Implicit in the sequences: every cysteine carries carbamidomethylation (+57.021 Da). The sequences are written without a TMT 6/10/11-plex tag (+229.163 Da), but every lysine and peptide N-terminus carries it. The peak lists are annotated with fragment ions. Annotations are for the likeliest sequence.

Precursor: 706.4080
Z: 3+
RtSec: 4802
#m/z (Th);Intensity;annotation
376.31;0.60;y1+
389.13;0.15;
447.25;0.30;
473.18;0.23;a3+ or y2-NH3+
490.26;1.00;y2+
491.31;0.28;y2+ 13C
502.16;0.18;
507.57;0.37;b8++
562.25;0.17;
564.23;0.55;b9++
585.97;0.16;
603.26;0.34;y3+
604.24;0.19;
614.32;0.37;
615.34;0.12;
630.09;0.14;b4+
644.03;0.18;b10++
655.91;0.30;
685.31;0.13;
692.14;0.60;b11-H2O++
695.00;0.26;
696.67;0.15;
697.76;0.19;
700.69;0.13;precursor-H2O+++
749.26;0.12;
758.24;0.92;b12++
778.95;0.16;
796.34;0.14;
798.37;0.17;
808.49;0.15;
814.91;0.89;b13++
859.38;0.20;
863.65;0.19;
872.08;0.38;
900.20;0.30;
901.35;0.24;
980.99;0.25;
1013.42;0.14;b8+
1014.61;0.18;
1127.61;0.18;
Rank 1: ASLENGVLLCDLINK (prob. 0.99)
Calculated monoisotopic mass: 2116.1968 Da; Error: +2.5 ppm; Share of listed intensity explained: 54%; Backbone bonds with an ion: 7 of 14; Protein match: LIM domain only protein 7 (LMO7, Q8WWI1); Organism: Homo sapiens; Order not shown by the fragments: A1-E4, N5-L8, D11-L12

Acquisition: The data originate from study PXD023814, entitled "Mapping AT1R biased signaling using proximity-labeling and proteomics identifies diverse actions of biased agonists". Sample origin: Homo sapiens. Conditions of this sample: material: cells (streptavidin-enriched proximity-labeled proteins); genotype: doxycycline-inducible AT1R-APEX overexpression; extract: biotin-streptavidin enrichment; method: TMT multiplexed labeling, Orbitrap. Digestion was done with trypsin. Method used for fragmentation: CID. Low-resolution MS/MS; allow 0.5 m/z on fragment masses.